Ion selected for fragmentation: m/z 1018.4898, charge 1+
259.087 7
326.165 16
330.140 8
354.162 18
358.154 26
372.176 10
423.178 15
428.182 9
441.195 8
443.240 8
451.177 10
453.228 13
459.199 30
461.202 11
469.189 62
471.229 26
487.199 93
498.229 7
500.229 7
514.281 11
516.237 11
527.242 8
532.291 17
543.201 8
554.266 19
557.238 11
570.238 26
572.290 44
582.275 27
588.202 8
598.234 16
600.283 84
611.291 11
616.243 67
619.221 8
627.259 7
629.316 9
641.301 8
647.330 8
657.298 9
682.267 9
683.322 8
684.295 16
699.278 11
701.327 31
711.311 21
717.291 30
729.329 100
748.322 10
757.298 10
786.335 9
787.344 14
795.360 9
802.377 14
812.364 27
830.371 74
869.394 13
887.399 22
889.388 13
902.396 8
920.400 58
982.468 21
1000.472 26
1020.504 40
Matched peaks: 259.087 -> b2 | 358.154 -> EID internal | 372.176 -> b3 | 459.199 -> a4 | 469.189 -> b4-H2O | 487.199 -> b4 | 514.281 -> y5-H2O | 532.291 -> y5 | 572.290 -> a5 | 582.275 -> b5-H2O | 600.283 -> b5 | 629.316 -> y6-H2O | 647.330 -> y6 | 701.327 -> a6 | 711.311 -> b6-H2O | 729.329 -> b6 | 802.377 -> a7 | 812.364 -> b7-H2O | 830.371 -> b7 | 869.394 -> b8-H2O | 887.399 -> b8 | 1000.472 -> p-H2O
Rank 1: EEIDLETGI
P(correct): 99%
Elemental formula: C43H71N9O19
Theoretical neutral mass: 1017.4866 Da
Bond coverage: 7 of 8
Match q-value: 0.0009
Protein's organism: Homo sapiens
Measured neutral mass: 1017.483 Da
Order taken from the database: none

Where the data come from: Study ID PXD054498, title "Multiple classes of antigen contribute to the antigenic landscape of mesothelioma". The sample analysed here came from Homo sapiens. These peptides were analyzed without prior protease digestion. The spectra were recorded on Bruker Daltonics timsTOF series.